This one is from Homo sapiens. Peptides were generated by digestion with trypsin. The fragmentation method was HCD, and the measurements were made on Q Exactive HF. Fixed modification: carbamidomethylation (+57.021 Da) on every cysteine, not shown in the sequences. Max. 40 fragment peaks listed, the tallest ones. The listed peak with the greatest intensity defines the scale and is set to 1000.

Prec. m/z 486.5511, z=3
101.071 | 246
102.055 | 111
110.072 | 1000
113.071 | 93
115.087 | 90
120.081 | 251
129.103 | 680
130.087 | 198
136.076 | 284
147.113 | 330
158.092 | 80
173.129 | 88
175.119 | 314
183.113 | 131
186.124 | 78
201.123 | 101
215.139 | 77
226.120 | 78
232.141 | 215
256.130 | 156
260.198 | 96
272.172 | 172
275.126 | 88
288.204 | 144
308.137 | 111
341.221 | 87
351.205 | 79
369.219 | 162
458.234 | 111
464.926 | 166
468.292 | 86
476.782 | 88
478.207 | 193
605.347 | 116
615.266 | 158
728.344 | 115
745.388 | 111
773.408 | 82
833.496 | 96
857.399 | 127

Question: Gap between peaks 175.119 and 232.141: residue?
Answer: Gap of 57.022 observed, consistent with residue mass 57.021 for glycine (G).

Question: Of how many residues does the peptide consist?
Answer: The peptide has 11 residues.

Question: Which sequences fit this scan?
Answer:
  HHEYYLHMDGR: 0.99

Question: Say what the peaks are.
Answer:
175.12  y1
232.14  y2
478.21  y4
615.27  y5
308.14  y5++
728.34  y6
275.13  b2
158.09  y1-NH3
102.06  imm. E
110.07  imm. H
136.08  imm. Y

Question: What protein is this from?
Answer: ATP-binding cassette sub-family D member 3 (ABCD3, P28288), residues 632 to 642.

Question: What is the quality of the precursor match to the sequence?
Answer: The computed m/z is 486.5508; the error is therefore +0.6 ppm.

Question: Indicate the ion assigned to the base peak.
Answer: m/z 110.072 represents imm. H, namely the immonium ion of histidine.